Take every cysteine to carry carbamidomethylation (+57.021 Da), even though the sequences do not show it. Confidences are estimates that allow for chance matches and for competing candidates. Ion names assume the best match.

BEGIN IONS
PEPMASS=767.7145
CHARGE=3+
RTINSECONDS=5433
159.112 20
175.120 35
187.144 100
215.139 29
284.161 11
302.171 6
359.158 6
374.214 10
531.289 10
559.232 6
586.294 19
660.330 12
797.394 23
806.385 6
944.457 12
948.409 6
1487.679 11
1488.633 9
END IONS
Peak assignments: 175.120 [y1], 531.289 [y4], 660.330 [y5], 797.394 [y6], 944.457 [y7], 1487.679 [y12], 215.139 [b2], 302.171 [b3], 284.161 [b3-H2O], 187.144 [a2], 359.158 [int(SVGD)]
Match: TLSVGDLKGEDEIFHELQDR
Assignment confidence: fairly confident
Precursor mass error: -2.9 ppm
Share of listed intensity explained: 77%
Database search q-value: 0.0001
Order taken from the database: T1-L2, V4-K8, G9-I13, L17-D19

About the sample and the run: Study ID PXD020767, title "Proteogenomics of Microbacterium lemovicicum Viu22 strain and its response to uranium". Taxonomy: Microbacterium sp. LEw-1055. Conditions of this sample: strain: Viu22. Proteolysis was carried out with trypsin. Mass spectrometer: Q Exactive HF.